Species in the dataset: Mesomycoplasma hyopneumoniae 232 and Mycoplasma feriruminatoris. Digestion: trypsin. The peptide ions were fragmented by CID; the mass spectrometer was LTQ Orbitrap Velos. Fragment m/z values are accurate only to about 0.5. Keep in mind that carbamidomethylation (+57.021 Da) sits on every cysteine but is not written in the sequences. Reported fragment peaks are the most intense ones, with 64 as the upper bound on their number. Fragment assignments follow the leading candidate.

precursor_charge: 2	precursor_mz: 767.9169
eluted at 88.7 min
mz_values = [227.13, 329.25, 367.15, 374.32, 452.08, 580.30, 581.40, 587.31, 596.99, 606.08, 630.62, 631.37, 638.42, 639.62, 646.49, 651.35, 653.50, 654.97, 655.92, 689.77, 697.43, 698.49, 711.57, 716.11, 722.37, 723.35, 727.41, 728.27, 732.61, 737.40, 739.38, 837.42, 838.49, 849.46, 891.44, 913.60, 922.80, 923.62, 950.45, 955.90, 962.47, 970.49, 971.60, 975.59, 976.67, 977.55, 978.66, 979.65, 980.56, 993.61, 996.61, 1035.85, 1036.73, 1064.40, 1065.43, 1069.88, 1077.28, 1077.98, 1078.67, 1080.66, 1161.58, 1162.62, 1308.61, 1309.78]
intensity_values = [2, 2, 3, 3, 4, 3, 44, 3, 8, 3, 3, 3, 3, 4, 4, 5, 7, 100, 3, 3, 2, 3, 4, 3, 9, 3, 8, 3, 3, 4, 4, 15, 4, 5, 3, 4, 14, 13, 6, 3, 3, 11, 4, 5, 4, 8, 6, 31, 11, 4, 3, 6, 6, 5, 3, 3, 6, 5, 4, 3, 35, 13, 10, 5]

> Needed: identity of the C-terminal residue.
Lysine, i.e. K.

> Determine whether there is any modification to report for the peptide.
Nope.

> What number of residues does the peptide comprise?
Length: 14 residues.

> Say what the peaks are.
367.15	y3
651.35	y6
722.37	y7
837.42	y8
950.45	y9
1161.58	y11
581.40	y11^2+
1308.61	y12
654.97	y12^2+
227.13	b2
374.32	b3
698.49	b6
723.35	y7 isotope
838.49	y8 isotope
1162.62	y11 isotope
1309.78	y12 isotope

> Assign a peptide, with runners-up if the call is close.
LIFPNLDAGNIGYK, 0.99

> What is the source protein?
Phosphate acetyltransferase (pta, Q600E9, Mesomycoplasma hyopneumoniae), residues 255 to 268.

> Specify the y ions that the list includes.
y3, y6, y7, y8, y9, y11 and y12.

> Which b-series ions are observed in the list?
b2, b3 and b6.

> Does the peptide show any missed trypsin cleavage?
No site was missed.